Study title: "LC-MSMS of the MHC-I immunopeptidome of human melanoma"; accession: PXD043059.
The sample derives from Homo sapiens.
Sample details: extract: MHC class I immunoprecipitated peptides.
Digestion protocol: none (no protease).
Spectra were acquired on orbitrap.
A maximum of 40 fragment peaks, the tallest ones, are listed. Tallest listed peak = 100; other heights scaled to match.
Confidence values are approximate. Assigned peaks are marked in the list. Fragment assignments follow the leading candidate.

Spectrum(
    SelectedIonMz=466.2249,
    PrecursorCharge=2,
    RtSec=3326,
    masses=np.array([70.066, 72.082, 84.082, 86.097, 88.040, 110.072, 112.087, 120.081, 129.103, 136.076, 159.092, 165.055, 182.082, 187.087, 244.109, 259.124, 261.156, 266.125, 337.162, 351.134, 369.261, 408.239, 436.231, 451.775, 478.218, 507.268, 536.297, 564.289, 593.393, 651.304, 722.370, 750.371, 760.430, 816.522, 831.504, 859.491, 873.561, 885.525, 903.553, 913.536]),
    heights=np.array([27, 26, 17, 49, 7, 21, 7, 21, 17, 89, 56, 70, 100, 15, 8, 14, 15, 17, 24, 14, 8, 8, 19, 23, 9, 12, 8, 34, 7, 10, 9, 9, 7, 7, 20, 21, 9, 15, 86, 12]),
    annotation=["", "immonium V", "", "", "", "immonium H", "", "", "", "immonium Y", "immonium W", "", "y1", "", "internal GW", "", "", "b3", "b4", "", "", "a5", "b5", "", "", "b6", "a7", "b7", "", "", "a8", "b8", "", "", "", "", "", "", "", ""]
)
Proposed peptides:
- AGHAVAGWY [secure, 99%]
Formula: C44H58N12O11; Explained intensity: 47%; Cleavages seen: 6 of 8; Protein: Mitochondrial inner membrane m-AAA protease component AFG3L2 (AFG3L2, Q9Y4W6); Residues: 576-584; Species: Homo sapiens; Order not shown by the fragments: A1-H3